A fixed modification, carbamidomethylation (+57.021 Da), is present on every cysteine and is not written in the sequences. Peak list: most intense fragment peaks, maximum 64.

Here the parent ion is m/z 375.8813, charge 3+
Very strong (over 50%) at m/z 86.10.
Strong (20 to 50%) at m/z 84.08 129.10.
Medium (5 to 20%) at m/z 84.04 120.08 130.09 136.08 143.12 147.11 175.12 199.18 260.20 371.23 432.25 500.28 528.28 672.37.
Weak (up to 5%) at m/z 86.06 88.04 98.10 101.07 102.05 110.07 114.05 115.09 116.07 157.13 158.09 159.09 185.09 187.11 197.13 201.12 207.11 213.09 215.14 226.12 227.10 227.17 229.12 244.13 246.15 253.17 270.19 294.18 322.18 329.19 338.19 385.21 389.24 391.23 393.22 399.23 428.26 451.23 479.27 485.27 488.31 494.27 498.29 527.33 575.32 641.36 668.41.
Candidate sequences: {"LPDKPPSPFK": "near certain, 99%"}
Modified residues: none
Intensity explained: 52%
Bonds covered: 6 of 9
Labelled peaks: imm(K-NH3) at 84.08, imm(L/I) at 86.10, imm(D) at 88.04, imm(F) at 120.08, y1-H2O at 129.10, y1-NH3 at 130.09, y1 at 147.11, y2 at 294.18, y9³⁺ at 338.19, y3 at 391.23, y5 at 575.32, y6 at 672.37

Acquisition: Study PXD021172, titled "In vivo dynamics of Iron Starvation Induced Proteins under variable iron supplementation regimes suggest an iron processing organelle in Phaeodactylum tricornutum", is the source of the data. The material is from Phaeodactylum tricornutum. The sample: material: cells. The protein sample was treated with trypsin for digestion. Instrument = Q Exactive Plus.